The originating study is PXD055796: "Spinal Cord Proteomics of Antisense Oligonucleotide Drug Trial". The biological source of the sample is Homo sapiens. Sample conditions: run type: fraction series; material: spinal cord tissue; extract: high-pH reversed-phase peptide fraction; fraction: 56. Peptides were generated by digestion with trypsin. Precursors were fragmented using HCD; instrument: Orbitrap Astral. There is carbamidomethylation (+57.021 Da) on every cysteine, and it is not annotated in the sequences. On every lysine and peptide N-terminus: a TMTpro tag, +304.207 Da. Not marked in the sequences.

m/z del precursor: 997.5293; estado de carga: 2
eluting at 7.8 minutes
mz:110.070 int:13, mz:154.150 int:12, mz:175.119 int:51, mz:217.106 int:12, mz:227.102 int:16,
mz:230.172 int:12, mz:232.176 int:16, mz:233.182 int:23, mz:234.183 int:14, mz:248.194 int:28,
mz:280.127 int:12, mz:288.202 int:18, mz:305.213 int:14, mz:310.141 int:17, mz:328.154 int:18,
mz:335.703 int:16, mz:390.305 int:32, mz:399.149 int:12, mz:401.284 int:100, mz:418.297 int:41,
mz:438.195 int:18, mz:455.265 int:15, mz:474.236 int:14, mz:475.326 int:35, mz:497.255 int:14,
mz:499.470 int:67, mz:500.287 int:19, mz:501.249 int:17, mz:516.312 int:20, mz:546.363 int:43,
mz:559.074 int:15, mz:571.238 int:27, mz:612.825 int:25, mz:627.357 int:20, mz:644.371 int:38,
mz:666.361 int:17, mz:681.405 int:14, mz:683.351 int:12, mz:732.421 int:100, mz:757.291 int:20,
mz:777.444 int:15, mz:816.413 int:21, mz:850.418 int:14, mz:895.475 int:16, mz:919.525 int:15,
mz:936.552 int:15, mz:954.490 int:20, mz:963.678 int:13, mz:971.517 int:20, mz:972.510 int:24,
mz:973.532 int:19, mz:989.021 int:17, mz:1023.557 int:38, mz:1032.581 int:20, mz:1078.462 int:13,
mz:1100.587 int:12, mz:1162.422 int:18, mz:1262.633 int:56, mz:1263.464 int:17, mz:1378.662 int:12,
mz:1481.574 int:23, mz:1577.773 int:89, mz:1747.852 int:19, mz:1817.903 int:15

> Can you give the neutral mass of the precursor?
The expression (m/z − 1.00728) × 2 evaluates to 1993.044 Da.

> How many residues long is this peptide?
A total of 15 residues.

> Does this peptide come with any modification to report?
No, there is none to report.

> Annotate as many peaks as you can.
401.284 y3
732.421 b5
1262.633 y10
175.119 y1
546.363 b3
418.297 b1
1023.557 b7
644.371 y5
475.326 b2
390.305 a1
571.238 int. PTEQD
971.517 y8
627.357 y5-NH3
516.312 y4
954.490 y8-NH3
288.202 y2
989.021 precursor-NH3²⁺
895.475 b6
305.213 tag ion

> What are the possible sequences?
IGAADYQPTEQDILR
Conf.: near certain
Other possibilities: none

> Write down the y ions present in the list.
y1, y2, y3, y4, y5, y8 and y10.

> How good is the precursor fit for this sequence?
Theory gives m/z 997.5293; the error is then 0.0 ppm.

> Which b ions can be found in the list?
b1, b2, b3, b5, b6 and b7.

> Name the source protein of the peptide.
Guanine nucleotide-binding protein G(o) subunit alpha (GNAO1, P09471), residues 163 to 177.